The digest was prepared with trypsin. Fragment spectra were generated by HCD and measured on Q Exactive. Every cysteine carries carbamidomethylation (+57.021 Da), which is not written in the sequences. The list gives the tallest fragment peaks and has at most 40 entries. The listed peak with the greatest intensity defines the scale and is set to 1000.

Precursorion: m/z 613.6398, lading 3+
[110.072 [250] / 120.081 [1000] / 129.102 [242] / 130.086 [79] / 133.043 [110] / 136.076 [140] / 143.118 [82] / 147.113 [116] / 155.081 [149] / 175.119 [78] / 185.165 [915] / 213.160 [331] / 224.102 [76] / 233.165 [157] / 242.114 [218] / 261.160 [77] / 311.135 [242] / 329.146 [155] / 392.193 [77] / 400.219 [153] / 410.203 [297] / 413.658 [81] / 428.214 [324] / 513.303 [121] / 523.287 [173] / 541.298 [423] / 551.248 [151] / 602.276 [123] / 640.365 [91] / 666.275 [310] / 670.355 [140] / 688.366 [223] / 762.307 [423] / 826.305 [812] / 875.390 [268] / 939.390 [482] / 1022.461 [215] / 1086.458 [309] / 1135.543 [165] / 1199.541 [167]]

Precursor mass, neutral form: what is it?
1837.898 Da, calculated as (m/z − 1.00728) × 3.

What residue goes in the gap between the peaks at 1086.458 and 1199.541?
The gap equals 113.083 and corresponds to leucine or isoleucine (L/I), which has a residue mass of 113.084.

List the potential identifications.
VLPGSSVLFLCDM(+15.99)QEK 99%

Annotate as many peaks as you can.
immonium F: 120.08
y1-H2O: 129.10
y1-NH3: 130.09
immonium C(cam): 133.04
y1: 147.11
int. PG: 155.08
a2: 185.17
b2: 213.16
int. PGS-H2O: 224.10
int. LF-CO: 233.17
int. PGS: 242.11
int. LF: 261.16
int. PGSS: 329.15
y6(2+): 413.66
int. PGSSV: 428.21
a6: 513.30
b6-H2O: 523.29
b6: 541.30
y4: 551.25
y5-CH4SO: 602.28
b7: 640.37
y5: 666.28
y6-CH4SO: 762.31
y6: 826.31
y7-CH4SO: 875.39
y7: 939.39
y8-CH4SO: 1022.46
y8: 1086.46
y9-CH4SO: 1135.54
y9: 1199.54

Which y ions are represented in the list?
y1, y4, y5, y6, y7, y8 and y9.

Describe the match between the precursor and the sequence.
Taking 613.6391 as the calculated m/z, the error equals +1.2 ppm.

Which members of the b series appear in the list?
b2, b6 and b7.

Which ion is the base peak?
m/z 120.081, ion immonium F, the immonium ion of phenylalanine.